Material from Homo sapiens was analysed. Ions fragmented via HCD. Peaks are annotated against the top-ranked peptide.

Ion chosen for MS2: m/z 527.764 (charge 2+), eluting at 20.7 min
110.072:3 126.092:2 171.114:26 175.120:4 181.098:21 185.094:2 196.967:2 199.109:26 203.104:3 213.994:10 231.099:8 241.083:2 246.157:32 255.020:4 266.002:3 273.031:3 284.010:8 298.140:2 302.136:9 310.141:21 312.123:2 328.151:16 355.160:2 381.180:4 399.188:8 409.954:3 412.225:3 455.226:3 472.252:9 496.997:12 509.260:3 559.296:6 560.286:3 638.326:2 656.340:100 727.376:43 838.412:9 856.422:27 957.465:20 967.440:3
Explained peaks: [(171.114, "a2"), (175.120, "y1"), (181.098, "b2-18"), (185.094, "int. PS"), (199.109, "b2"), (203.104, "int. TE-28"), (231.099, "int. TE"), (246.157, "y2"), (298.140, "int. EAP"), (302.136, "int. TEA"), (310.141, "b3-18"), (328.151, "b3"), (381.180, "b4-18"), (399.188, "b4"), (455.226, "y4-17"), (472.252, "y4"), (638.326, "y6-18"), (656.340, "y6"), (727.376, "y7"), (838.412, "y8-18"), (856.422, "y8"), (957.465, "y9")]
Candidates:
- PTEAPSPEAR (99%)
Mods: none
Bond coverage: 7 of 9
Neutral mass: 1053.513 Da
Residues whose order the peaks leave open: P5-S6, P7-E8